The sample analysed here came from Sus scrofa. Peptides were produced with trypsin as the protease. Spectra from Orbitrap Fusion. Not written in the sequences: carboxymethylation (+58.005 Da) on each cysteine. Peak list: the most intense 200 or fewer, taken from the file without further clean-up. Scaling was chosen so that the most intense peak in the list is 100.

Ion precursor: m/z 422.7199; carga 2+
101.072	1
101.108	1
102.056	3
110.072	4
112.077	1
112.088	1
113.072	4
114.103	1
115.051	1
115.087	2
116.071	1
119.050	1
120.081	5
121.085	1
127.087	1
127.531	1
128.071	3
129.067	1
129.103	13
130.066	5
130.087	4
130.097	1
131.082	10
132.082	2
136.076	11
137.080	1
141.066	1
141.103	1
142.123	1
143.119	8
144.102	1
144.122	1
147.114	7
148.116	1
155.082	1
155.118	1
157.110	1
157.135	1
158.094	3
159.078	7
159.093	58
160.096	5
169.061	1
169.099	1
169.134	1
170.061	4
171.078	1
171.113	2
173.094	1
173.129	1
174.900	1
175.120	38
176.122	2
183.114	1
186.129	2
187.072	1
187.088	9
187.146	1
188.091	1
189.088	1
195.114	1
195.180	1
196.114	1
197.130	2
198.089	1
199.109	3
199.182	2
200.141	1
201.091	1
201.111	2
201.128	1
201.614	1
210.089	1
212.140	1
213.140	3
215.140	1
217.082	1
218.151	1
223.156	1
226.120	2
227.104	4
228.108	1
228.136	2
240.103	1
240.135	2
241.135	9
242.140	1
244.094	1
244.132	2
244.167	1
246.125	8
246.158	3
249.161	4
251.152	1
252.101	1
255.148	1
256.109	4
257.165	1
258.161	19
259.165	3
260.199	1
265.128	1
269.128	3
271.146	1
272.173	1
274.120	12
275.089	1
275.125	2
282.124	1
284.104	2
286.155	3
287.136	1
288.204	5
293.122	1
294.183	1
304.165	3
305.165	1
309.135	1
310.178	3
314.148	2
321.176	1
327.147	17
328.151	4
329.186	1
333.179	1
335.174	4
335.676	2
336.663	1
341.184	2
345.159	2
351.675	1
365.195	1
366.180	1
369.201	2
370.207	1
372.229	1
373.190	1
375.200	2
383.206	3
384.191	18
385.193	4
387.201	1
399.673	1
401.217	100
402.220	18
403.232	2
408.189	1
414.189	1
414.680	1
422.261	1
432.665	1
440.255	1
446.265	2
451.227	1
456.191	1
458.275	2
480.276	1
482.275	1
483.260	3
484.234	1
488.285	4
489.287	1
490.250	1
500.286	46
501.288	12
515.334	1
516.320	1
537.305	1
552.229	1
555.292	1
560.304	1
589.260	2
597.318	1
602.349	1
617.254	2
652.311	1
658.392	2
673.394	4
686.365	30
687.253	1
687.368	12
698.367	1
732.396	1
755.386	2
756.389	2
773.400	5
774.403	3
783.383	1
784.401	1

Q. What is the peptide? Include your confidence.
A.
1. ASWVPER [very high]

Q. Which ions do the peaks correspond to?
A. 401.22 = y3, 159.09 = imm W, 500.29 = y4, 175.12 = y1, 686.37 = y5, 384.19 = y3-NH3, 402.22 = y3 isotope, 327.15 = b3-H2O, 687.37 = y5 isotope, 501.29 = y4 isotope, 274.12 = int(SW), 131.08 = a2, 246.13 = int(SW-CO), 159.08 = b2, 773.40 = y6, 160.10 = imm W isotope, 335.17 = y5-NH3++, 256.11 = int(SW-H2O), 227.10 = int(PE), 328.15 = b3-H2O isotope, 385.19 = y3-NH3 isotope, 286.16 = y2-H2O, 383.21 = y3-H2O, 158.09 = y1-NH3, 102.06 = imm E, 774.40 = y6 isotope, 199.11 = int(PE-CO), 304.17 = y2, 483.26 = y4-NH3, 335.68 = y5-NH3++ isotope, 345.16 = b3, 197.13 = int(VP), 755.39 = y6-H2O, 176.12 = y1 isotope, 756.39 = y6-H2O isotope, 275.13 = int(SW) isotope, 482.28 = y4-H2O, 287.14 = y2-NH3, 141.07 = b2-H2O, 112.09 = imm R-NH3, 169.13 = int(VP-CO), 652.31 = b6-H2O, 157.11 = y1-H2O, 373.19 = int(SWV), 387.20 = y6++, 228.11 = int(PE) isotope

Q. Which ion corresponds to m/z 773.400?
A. m/z 773.400 represents y6, namely the last 6 residues (SWVPER), charge 1+.

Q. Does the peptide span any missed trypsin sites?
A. Zero missed sites.